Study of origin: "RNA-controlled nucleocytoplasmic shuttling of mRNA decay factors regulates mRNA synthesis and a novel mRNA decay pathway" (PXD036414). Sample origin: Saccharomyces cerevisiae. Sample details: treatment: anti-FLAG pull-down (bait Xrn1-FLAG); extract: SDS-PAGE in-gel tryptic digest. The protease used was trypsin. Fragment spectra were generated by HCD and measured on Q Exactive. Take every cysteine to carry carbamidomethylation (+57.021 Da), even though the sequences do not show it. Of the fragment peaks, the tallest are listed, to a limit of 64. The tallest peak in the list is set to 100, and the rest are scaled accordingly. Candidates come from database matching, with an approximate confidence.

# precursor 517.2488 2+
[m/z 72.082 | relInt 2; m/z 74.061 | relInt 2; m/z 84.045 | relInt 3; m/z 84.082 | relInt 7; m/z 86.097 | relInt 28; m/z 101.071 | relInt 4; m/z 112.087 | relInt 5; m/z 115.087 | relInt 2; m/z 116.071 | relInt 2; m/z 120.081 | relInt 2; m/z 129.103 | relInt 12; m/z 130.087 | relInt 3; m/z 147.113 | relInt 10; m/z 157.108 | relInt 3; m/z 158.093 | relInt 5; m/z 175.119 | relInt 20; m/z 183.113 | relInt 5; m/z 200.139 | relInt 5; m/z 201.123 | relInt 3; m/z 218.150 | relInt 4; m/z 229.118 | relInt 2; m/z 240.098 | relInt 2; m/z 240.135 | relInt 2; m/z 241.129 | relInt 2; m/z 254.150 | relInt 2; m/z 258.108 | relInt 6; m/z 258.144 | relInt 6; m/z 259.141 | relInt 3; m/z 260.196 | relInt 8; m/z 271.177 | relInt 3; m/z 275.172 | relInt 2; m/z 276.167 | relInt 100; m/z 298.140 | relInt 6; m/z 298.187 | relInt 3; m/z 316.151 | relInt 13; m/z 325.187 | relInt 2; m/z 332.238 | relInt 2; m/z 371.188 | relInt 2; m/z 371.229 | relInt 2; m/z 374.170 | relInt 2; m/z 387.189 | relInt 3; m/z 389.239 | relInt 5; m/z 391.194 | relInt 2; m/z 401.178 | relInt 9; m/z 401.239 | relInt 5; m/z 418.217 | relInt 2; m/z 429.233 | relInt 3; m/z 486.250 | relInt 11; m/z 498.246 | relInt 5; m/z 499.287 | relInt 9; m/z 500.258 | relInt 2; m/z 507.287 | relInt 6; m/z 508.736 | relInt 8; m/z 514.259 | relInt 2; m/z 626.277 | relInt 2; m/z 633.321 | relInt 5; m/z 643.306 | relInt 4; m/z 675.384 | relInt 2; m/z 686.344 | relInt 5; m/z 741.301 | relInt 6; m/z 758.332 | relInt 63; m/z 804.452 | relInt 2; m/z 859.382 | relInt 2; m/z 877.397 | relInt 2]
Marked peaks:
imm T 74.061
imm E-H2O 84.045
imm L/I 86.097
imm R-NH3 112.087
y1-H2O 157.108
y1-NH3 158.093
y1 175.119
internal-DL-CO 201.123
internal-DL 229.118
y2-NH3 259.141
y2 276.167
y3-NH3 374.170
y3 391.194
b3 401.178
prec-NH3++ 508.736
b4 514.259
b5-NH3 626.277
y5 633.321
b5 643.306
b6-NH3 741.301
b6 758.332
b7 859.382
y7 877.397
Best candidate: REDLEDTR (99%)
Precursor error: -0.5 ppm; Matched intensity: 61%; Cleavages seen: 6 of 7; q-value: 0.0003; Species: Saccharomyces cerevisiae; Measured neutral mass: 1032.483 Da; Order not fixed by the main ion series: E2-D3